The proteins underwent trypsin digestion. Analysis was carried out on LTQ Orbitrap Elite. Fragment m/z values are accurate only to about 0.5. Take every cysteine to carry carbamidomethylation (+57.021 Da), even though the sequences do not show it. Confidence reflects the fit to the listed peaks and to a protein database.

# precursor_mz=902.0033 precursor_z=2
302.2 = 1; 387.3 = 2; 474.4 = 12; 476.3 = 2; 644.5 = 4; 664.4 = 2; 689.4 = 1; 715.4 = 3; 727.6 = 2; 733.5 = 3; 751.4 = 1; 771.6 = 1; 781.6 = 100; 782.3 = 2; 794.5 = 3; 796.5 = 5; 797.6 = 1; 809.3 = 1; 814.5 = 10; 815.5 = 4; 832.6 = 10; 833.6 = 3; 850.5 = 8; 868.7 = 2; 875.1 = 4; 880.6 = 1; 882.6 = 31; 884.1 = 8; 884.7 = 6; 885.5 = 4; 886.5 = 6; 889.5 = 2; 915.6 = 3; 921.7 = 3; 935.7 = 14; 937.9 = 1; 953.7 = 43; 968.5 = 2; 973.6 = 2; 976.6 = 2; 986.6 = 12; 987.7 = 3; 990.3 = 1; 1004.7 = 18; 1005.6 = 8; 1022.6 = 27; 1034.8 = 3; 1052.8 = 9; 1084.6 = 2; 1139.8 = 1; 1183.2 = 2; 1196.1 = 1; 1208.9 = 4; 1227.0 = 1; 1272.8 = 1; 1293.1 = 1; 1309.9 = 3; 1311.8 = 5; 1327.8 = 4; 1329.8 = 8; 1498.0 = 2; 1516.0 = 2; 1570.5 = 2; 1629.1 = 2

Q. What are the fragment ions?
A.
mz,ion
474.4,y4
781.6,y7
882.6,y8
953.7,y9
1052.8,y10
1327.8,y13
794.5,y15^2
476.3,b4
751.4,b7
850.5,b8
921.7,b9
1022.6,b10
1329.8,b13
935.7,y9-H2O
1034.8,y10-H2O
1309.9,y13-H2O
733.5,b7-H2O
832.6,b8-H2O
1004.7,b10-H2O
1311.8,b13-H2O

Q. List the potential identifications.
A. NTFLTSSVATPPISVIR
Chance of being right: 0.99

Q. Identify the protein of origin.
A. Uncharacterized protein (Tb07.13M20.50, Q57YD4), residues 10 to 26.

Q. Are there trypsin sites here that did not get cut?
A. No, none.

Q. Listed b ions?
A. b4, b7, b8, b9, b10 and b13.